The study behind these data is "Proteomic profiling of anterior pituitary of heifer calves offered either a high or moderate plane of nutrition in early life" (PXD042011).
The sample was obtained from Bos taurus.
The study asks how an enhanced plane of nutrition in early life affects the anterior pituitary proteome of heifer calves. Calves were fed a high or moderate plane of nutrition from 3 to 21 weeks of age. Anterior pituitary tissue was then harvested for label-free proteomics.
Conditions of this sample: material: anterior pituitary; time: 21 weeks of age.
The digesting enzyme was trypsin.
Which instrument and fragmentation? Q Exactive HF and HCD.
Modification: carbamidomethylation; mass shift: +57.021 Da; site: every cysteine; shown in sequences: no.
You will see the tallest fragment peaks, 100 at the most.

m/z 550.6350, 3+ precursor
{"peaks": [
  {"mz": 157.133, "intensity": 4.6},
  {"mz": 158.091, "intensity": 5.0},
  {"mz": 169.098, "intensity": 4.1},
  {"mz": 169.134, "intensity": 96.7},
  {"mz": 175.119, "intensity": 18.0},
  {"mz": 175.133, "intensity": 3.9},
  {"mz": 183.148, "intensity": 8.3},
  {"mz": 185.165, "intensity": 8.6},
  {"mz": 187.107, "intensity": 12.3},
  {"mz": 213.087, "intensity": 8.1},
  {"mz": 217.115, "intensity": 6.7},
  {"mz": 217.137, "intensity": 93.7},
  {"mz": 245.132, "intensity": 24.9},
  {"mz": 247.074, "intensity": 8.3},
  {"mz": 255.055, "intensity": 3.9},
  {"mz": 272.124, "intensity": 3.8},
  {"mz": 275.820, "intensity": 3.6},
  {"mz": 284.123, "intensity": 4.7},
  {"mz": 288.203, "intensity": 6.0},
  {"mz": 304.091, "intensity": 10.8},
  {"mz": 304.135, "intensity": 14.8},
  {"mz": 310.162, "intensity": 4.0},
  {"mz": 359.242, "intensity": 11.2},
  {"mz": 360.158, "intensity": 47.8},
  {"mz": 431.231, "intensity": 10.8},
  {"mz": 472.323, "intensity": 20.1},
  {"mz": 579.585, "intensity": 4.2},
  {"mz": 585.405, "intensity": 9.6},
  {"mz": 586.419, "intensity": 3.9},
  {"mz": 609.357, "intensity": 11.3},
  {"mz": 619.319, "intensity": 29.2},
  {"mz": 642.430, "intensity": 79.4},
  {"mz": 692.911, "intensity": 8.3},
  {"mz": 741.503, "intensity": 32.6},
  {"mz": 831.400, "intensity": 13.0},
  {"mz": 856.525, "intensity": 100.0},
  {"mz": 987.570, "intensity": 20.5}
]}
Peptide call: VLDPAIPIPDPYSPR (confidence 90%)
Modifications: none
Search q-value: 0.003
Measured neutral mass: 1648.883 Da
Fragment assignments: 158.09: y1-NH3+; 175.12: y1+; 185.17: a2+; 310.16: y5++; 609.36: b6+; 619.32: y5+; 831.40: y7+